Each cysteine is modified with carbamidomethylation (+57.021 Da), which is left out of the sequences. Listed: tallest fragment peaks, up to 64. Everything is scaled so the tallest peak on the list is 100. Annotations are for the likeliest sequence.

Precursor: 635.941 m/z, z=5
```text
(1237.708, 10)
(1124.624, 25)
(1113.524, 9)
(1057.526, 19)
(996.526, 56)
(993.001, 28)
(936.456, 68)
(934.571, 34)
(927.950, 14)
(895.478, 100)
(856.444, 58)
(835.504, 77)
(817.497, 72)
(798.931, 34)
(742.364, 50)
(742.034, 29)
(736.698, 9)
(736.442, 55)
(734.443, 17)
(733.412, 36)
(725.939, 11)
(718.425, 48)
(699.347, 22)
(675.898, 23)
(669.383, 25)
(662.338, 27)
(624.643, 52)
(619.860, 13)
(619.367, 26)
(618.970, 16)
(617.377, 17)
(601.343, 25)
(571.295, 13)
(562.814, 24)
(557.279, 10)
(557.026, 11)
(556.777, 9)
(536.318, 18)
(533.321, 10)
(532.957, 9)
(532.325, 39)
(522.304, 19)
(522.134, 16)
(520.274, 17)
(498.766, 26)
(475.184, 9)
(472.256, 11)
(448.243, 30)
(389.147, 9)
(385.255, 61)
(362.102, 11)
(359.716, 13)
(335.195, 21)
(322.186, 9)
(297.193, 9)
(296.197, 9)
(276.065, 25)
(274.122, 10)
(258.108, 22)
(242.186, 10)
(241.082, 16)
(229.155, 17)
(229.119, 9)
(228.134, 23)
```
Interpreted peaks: y3 +PIR = 385.255; y4 +F = 532.325; y5 +H = 669.383; y5 2+ = 335.195; y7 +PE = 895.478; y7 2+ = 448.243; y8 +T = 996.526; y8 2+ = 498.766; y9 +K = 1124.624; y9 2+ = 562.814; y10 +L = 1237.708; y11 2+ +L = 675.898; y12 2+ +D = 733.412; y13 2+ +M = 798.931; y13 3+ = 532.957; y14 2+ +D = 856.444; y14 3+ = 571.295; y15 2+ +C = 936.456; y15 3+ = 624.643; y16 2+ +L = 993.001; y16 3+ = 662.338; y17 2+ +E = 1057.526; b5 = 522.304; b7 +LT = 736.442; b8 +V = 835.504; b9 +V = 934.571; y15-NH3 2+ = 927.950; b3-H2O = 296.197; b6-H2O = 617.377; b7-H2O = 718.425; b7-H2O 2+ = 359.716; b8-H2O = 817.497; int. VQ = 228.134; int. DL = 229.119; int. LK = 242.186; int. QE = 258.108; int. LC = 274.122; int. CD = 276.065; int. LAH = 322.186; int. DMD = 362.102; int. LCD = 389.147; int. DMDL = 475.184; int. CDMD = 522.134
Candidates, best first:
  VTLAHLTVVQELCDMDLLKTPEHFPIR (0.99)
Mods: only the fixed ones
Molecular formula: C142H231N37O41S2
Calculated mass: 3174.6570 Da
Intensity explained: 78%
Bonds covered: 18 of 26
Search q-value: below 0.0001
Protein's organism: Nematostella vectensis

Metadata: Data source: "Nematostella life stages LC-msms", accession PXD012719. This sample is of Nematostella vectensis origin. The proteins were cleaved with trypsin. Measured on Q Exactive (HCD).